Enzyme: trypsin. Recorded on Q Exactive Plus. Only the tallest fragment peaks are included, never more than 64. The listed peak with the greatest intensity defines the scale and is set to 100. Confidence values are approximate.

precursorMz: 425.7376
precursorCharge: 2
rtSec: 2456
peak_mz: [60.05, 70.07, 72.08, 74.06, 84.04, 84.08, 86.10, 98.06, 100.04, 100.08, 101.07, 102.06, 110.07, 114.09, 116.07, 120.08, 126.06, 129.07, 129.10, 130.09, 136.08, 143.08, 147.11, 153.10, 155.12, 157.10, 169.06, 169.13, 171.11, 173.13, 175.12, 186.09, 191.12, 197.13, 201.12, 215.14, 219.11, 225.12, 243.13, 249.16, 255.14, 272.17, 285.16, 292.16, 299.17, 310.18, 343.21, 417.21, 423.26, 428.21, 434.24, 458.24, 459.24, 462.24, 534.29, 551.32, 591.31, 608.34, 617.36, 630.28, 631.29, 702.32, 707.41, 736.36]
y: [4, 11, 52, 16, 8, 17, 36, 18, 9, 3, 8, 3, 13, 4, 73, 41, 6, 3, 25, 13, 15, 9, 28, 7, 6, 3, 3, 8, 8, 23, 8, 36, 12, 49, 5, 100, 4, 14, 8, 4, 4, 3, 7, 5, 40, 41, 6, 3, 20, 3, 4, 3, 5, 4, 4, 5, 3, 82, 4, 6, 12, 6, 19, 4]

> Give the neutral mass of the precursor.
Result 849.461 Da; calc: (m/z − 1.00728) × 2.

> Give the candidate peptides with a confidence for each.
(+42.01)-TVGQLYK (fairly confident)

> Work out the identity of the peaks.
y1 at 147.11, y2 at 310.18, y3 at 423.26, y4 at 551.32, y5 at 608.34, y6 at 707.41, b2 at 243.13, b4 at 428.21, y1-H2O at 129.10, y1-NH3 at 130.09, y2-H2O at 292.16, y4-NH3 at 534.29, y5-NH3 at 591.31, b2-H2O at 225.12, a1 at 116.07, a2 at 215.14, int VG at 157.10, int GQ at 186.09, int VGQ at 285.16, int GQL at 299.17, int GQLY at 462.24, imm V at 72.08, imm T at 74.06, imm Q-NH3 at 84.04, imm K-NH3 at 84.08, imm L/I at 86.10, imm Q at 101.07, imm Y at 136.08

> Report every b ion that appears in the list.
b2 and b4.

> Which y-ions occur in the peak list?
y1, y2, y3, y4, y5 and y6.

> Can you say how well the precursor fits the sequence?
We calculate m/z 425.7371, so the error is +1.2 ppm.